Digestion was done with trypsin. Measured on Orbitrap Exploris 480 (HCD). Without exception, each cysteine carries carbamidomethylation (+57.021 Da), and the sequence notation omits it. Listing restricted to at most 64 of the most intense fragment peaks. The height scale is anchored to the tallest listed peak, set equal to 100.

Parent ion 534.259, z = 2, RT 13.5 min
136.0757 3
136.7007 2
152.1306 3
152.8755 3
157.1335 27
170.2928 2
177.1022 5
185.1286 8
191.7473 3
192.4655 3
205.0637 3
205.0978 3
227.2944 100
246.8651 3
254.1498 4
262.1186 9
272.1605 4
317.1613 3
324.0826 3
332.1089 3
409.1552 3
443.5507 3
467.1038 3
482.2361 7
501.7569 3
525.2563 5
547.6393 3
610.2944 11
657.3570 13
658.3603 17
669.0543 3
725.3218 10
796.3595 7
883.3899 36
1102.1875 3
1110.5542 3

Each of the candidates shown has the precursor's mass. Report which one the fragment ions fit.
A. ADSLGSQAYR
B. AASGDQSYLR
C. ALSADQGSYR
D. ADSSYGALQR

Candidate C. Count the b and y ions that match: 0 for A, 0 for B, 7 for C and 0 for D.

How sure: high, 99%
Explained peaks:
136.0757: imm Y
157.1335: a2+
185.1286: b2+
254.1498: b3-H2O+
272.1605: b3+
482.2361: y4+
525.2563: precursor-H2O++
610.2944: y5+
725.3218: y6+
796.3595: y7+
883.3899: y8+